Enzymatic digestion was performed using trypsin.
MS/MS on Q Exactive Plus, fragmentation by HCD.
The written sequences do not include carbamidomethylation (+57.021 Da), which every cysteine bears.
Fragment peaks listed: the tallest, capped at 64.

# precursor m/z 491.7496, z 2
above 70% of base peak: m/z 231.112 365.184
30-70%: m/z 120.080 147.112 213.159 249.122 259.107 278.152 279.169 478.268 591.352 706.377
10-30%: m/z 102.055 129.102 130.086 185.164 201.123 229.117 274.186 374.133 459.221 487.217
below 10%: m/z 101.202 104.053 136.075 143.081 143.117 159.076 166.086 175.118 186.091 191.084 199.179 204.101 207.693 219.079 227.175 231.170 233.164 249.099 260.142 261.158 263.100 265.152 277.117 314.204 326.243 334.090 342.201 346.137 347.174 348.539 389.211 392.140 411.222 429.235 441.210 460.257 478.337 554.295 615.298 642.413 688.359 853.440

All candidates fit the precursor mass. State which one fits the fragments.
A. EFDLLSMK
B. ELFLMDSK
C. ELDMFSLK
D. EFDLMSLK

A. Matched b and y ions by option: 9 for A, 2 for B, 2 for C and 7 for D.

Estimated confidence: almost certain, 99%
Annotation:
y3: 365.184
y6: 706.377
y4: 478.268
imm. F: 120.080
y1: 147.112
a2: 249.122
y2: 278.152
y5: 591.352
b2-H2O: 259.107
b3-H2O: 374.133
LS internal: 201.123
y1-H2O: 129.102
y1-NH3: 130.086
b4-H2O: 487.217
DL internal: 229.117
a1: 102.055
LL internal: 227.175
SM-CO internal: 191.084
imm. M: 104.053
y4-H2O: 460.257
y7: 853.440
LL-CO internal: 199.179
DLLS internal: 429.235
b2: 277.117
DLL internal: 342.201
FD internal: 263.100
y2-H2O: 260.142
y3-H2O: 347.174
SM internal: 219.079
b3: 392.140
LLS internal: 314.204